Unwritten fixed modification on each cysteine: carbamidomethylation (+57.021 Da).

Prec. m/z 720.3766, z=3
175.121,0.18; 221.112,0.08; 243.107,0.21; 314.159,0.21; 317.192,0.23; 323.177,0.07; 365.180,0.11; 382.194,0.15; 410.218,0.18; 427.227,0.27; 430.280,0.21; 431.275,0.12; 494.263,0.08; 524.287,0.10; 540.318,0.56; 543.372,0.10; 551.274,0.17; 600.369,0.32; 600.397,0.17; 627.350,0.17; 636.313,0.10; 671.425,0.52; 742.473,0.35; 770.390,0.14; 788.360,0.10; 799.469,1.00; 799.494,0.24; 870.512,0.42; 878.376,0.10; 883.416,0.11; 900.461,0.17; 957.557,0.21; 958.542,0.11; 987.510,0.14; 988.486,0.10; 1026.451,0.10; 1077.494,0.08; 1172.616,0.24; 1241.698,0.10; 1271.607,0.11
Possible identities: {"QNALISCLSGGTSAGAAGLIAAR": "99%"}
Mods: only the fixed ones | Precursor mass error: -3.9 ppm | Bond coverage: 17 of 22 | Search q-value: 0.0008 | Species: Opisthorchis viverrini | Residues the ladder does not order: Q1-N2, C7-L8, G10-T12
Explained peaks:
175.121: y1
243.107: b2
314.159: b3
317.192: y3
410.218: b4-NH3
427.227: b4
430.280: y4
540.318: b5
543.372: y5
600.369: y6
627.350: b6
671.425: y7
742.473: y8
799.469: y9
870.512: y10
883.416: b8-NH3
900.461: b8
957.557: y11
987.510: b9
1172.616: y14
1241.698: y15-H2O
1271.607: b13-H2O

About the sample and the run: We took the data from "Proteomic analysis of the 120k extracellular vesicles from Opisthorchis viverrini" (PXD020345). Species of origin: Opisthorchis viverrini. Vesicles from adult fluke culture medium purified by ultracentrifugation and an iodixanol gradient; trypsin shaving, sonication cargo release, Triton/SDS membrane solubilisation; in-gel digestion (5 slices); Eksigent nanoLC C18, TripleTOF 6600, positive mode, information-dependent acquisition. Conditions of this sample: material: 120k extracellular vesicles from adult worm excretory/secretory products; medium: RPMI 1640 with 1% glucose; extract: intravesicular cargo proteins (sonication release); fraction: gel slice 5. The protease used was trypsin. The peptides were measured on TripleTOF 6600.